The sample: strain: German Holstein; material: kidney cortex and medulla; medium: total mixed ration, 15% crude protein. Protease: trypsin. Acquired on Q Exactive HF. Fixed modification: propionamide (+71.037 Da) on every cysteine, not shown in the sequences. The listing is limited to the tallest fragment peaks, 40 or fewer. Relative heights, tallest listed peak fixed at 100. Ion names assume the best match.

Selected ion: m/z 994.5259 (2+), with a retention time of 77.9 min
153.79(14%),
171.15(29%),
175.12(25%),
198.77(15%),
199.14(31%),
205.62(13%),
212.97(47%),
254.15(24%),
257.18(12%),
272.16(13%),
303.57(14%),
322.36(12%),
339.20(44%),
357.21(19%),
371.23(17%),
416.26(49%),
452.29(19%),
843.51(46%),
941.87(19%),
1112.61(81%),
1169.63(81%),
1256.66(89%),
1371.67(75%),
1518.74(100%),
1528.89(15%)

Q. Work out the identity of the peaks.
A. a2 (171.15); y1 (175.12); b2 (199.14); int(GTI-H2O) (254.15); int(GTI) (272.16); b4-H2O (339.20); b4 (357.21); int(VGTI) (371.23); y4 (416.26); b5-H2O (452.29); y8 (843.51); y11 (1112.61); y12 (1169.63); y13 (1256.66); y14 (1371.67); y15 (1518.74)

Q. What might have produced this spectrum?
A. VVGTIFDSGPGDSNLLGALR 0.99

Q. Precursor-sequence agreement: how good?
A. The theoretical m/z is 994.5260, which gives an error of -0.1 ppm.

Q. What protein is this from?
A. Transmembrane protein 53 (TMEM53, Q2TBP5), residues 138 to 157 (other genes whose proteins hold it: 1).

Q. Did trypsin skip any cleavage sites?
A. Count: 0.

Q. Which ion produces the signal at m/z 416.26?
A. The ion y4 gives the peak at m/z 416.26; it corresponds to the last 4 residues (GALR), charge 1+.